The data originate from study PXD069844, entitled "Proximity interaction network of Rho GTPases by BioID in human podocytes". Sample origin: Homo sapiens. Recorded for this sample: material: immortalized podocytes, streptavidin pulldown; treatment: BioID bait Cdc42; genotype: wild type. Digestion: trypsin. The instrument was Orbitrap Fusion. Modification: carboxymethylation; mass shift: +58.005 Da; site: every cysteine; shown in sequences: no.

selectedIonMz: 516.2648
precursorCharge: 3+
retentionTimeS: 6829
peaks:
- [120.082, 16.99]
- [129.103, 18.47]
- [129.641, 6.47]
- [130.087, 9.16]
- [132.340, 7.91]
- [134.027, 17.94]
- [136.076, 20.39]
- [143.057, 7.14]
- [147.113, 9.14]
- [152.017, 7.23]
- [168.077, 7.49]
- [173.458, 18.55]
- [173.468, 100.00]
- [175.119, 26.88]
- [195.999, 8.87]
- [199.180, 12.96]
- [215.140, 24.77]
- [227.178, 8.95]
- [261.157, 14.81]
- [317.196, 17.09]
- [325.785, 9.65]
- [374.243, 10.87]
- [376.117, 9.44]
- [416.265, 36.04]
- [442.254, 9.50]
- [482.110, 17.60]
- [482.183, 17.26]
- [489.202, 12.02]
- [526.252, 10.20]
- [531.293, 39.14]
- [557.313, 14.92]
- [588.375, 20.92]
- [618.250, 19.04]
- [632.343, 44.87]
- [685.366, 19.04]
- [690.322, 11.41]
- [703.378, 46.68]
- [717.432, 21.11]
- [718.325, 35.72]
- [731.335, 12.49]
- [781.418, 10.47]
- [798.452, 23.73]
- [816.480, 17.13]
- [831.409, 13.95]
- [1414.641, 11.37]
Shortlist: {"LEDCVLLATDVAAR": 0.99}
Modifications: only the fixed ones | Chemical formula: C65H111N17O24S | Calculated mass: 1545.7709 Da | Error: +1.1 ppm | Intensity explained: 38% | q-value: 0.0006 | Source protein: ATP-dependent RNA helicase DDX24 (DDX24, Q9GZR7) | Residues the ladder does not order: L1-V5
Annotated peaks: 175.119 y1 | 215.140 a2 | 317.196 y3 | 416.265 y4 | 489.202 internal DCVL | 531.293 y5 | 618.250 b5 | 632.343 y6 | 685.366 y7-H2O | 703.378 y7 | 731.335 b6 | 798.452 y8-H2O